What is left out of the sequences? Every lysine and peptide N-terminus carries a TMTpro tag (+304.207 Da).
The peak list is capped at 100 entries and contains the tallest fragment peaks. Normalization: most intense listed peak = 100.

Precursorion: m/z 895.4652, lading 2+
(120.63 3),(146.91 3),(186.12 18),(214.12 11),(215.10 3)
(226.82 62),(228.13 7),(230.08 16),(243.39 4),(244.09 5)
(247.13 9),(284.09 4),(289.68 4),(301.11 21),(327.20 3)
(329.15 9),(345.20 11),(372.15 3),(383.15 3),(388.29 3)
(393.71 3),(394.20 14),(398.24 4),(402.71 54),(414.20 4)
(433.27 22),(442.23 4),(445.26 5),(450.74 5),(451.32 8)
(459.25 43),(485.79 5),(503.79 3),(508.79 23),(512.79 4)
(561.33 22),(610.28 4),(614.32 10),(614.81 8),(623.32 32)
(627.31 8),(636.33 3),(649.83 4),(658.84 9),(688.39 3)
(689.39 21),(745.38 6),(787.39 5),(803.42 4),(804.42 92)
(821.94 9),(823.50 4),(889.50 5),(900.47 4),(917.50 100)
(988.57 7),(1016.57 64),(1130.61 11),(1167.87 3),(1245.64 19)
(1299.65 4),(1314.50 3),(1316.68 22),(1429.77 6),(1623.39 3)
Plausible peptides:
* QQQDLVNDALNVE - near certain, 99%
PTMs: only the fixed ones
Formula: C69[13C]7H125N19[15N]2O28
Precursor error: -1.1 ppm
Backbone bonds with an ion: 11 of 12
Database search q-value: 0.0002
Stretches of unproven order: V12-E13
Marked peaks:
186.12 → VN-CO internal
214.12 → VN internal
228.13 → LN internal
230.08 → ND internal
244.09 → QD internal
247.13 → y2
301.11 → NDA internal
327.20 → LVN internal
329.15 → VND internal
372.15 → QQD internal
398.24 → ALNV internal
414.20 → NDAL internal
433.27 → b1
442.23 → DLVN internal
561.33 → b2
689.39 → b3
787.39 → b4-NH3
804.42 → b4
889.50 → a5
900.47 → b5-NH3
917.50 → b5
988.57 → a6
1016.57 → b6
1130.61 → b7
1245.64 → b8
1299.65 → b9-NH3
1316.68 → b9
1429.77 → b10

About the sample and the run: Proteins were digested with trypsin. The experiment used Orbitrap Fusion Lumos as its mass spectrometer.